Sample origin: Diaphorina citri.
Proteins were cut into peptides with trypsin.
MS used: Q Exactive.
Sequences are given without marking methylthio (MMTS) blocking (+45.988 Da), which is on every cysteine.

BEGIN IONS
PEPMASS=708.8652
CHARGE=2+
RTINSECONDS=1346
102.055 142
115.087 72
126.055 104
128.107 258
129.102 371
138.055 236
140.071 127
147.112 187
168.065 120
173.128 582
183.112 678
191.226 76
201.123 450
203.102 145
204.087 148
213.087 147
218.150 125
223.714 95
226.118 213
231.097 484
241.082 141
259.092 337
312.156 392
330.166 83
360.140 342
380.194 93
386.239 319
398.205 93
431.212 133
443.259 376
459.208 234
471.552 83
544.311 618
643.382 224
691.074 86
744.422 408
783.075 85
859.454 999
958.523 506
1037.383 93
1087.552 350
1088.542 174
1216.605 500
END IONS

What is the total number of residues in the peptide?
14 residues long.

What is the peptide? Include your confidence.
VTEEVDTVTGPAAK
Estimated confidence: high

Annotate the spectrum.
102.06 (imm. E), 129.10 (y1-H2O), 147.11 (y1), 173.13 (a2), 183.11 (b2-H2O), 201.12 (b2), 203.10 (internal TE-CO), 213.09 (internal TE-H2O), 218.15 (y2), 226.12 (internal GPA), 231.10 (internal TE), 241.08 (internal EE-H2O), 259.09 (internal EE), 312.16 (b3-H2O), 330.17 (b3), 360.14 (internal TEE), 386.24 (y4), 431.21 (a4), 443.26 (y5), 459.21 (b4), 544.31 (y6), 643.38 (y7), 744.42 (y8), 859.45 (y9), 958.52 (y10), 1087.55 (y11), 1216.61 (y12)

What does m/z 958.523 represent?
m/z 958.523 is due to y10, that is, the last 10 residues (VDTVTGPAAK), charge 1+.

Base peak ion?
The ion y9 accounts for m/z 859.454: the last 9 residues (DTVTGPAAK), charge 1+.

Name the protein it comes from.
Ankyrin-3-like (LOC103505993, A0A3Q0IL42), residues 1794 to 1807.

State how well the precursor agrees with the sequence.
Calculated m/z: 708.8645; error: +1.0 ppm.